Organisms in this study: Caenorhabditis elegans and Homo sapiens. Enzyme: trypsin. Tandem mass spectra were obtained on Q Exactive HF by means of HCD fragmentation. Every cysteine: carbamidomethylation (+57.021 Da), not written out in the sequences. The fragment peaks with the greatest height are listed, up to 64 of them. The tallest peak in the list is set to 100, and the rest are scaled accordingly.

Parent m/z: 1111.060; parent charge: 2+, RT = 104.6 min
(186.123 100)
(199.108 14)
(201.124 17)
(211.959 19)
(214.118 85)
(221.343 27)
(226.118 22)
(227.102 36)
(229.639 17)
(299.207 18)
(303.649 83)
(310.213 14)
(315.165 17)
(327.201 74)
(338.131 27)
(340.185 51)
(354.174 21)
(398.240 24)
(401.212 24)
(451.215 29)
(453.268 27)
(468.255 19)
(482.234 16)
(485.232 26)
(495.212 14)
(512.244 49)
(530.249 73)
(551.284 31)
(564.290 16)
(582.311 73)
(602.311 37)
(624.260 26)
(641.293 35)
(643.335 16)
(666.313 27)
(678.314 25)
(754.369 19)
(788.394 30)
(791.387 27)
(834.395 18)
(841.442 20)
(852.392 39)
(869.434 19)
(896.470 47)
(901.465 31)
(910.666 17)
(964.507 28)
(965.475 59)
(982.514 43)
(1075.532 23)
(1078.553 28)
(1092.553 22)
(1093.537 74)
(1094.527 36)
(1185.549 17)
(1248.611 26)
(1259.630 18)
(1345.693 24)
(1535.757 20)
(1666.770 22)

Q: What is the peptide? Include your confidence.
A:
  NVLASASADNTVILWDM[Oxidation]SLGK	99%

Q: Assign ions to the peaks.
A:
| m/z | ion |
|---|---|
| 186.123 | a(2) |
| 214.118 | b(2) |
| 299.207 | a(3) |
| 315.165 | int(NTV) |
| 327.201 | b(3) |
| 398.240 | b(4) |
| 551.284 | y(5) |
| 602.311 | y(6)-CH4SO |
| 643.335 | b(7) |
| 666.313 | y(6) |
| 754.369 | y(13)²⁺ |
| 788.394 | y(7)-CH4SO |
| 852.392 | y(7) |
| 965.475 | y(8) |
| 1078.553 | y(9) |

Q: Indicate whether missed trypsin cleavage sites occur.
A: No missed cleavages.